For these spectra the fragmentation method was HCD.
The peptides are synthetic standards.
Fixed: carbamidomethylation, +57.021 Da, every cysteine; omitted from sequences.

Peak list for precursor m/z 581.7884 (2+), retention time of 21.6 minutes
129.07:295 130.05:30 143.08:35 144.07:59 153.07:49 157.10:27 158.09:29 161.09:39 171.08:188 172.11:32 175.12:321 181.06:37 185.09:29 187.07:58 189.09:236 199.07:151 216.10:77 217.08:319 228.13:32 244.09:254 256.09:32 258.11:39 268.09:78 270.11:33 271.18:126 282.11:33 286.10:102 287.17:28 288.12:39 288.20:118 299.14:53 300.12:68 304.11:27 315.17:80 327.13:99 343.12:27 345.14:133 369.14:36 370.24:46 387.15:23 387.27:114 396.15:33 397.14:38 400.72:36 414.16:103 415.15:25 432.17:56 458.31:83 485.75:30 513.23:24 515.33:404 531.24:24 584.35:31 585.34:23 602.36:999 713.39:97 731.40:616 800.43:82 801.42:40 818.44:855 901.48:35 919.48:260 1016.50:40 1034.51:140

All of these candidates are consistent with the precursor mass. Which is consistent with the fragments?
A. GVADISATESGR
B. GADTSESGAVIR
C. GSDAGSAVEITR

Option B.

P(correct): 99%
Annotated peaks:
mz,ion
129.07,b2
158.09,y1-NH3
161.09,internal TS-CO
171.08,internal TS-H2O
175.12,y1
187.07,internal AD
189.09,internal TS
199.07,internal DT-H2O
216.10,a3
217.08,internal DT
228.13,internal GAV
244.09,b3
270.11,internal ADT-H2O
271.18,y2-NH3
286.10,internal DTS-H2O
288.12,internal ADT
288.20,y2
304.11,internal DTS
315.17,internal SGAV
327.13,b4-H2O
345.14,b4
370.24,y3-NH3
387.27,y3
400.72,y8-H2O++
414.16,b5-H2O
432.17,b5
458.31,y4
515.33,y5
584.35,y6-H2O
602.36,y6
713.39,y7-H2O
731.40,y7
800.43,y8-H2O
818.44,y8
901.48,y9-H2O
919.48,y9
1016.50,y10-H2O
1034.51,y10